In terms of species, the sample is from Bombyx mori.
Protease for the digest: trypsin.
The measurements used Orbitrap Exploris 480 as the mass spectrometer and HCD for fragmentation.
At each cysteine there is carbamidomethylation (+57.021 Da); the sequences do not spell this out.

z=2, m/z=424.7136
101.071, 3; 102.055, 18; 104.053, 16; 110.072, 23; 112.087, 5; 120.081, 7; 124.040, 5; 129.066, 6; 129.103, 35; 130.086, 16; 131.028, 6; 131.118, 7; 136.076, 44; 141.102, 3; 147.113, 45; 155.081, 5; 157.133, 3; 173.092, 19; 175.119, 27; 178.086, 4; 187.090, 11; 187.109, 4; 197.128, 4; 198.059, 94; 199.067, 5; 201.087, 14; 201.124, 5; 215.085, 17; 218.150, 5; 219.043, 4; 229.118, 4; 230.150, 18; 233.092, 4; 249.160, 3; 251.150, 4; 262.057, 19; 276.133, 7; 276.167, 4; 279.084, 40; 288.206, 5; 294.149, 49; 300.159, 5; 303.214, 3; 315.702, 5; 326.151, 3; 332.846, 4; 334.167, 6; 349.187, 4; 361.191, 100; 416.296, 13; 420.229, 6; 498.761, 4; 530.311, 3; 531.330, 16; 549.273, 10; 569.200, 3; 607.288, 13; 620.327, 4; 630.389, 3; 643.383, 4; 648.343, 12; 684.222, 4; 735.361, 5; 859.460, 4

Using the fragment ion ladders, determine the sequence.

The precursor appears at m/z 424.7136 with charge 2+; its neutral mass is 847.413 Da.

y-ion series, C-terminus onward, starting at 19.018 (water plus a proton):
y1 147.113: +128.095 = K
y2 218.150: +71.037 = A
y3 349.187: +131.037 = M
y4 420.229: +71.042 = A
y5 549.273: +129.044 = E
y6 648.343: +99.070 = V
Between the last y ion and the whole peptide (MH+): 200.08 = a gap (could be A + E, in either order)

b ladder as read from the N-terminus, with a proton (1.007) as the base:
b2 201.087: +200.080 = a gap (could be A + E, in either order)
b3 300.159: +99.072 = V

Together the steps give {200.080}VEAMAK, with each open stretch written as its mass.

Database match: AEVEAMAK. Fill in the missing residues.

- AE: calculated 200.080, observed 200.080
The whole peptide comes to 847.411 Da, against 847.413 measured.

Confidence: 99%
Identified fragments:
imm(E) 102.055
imm(M) 104.053
y1-H2O 129.103
y1-NH3 130.086
y1 147.113
a2 173.092
b2 201.087
y2-NH3 201.124
y2 218.150
b3 300.159
y3 349.187
y4 420.229
y5 549.273
y6 648.343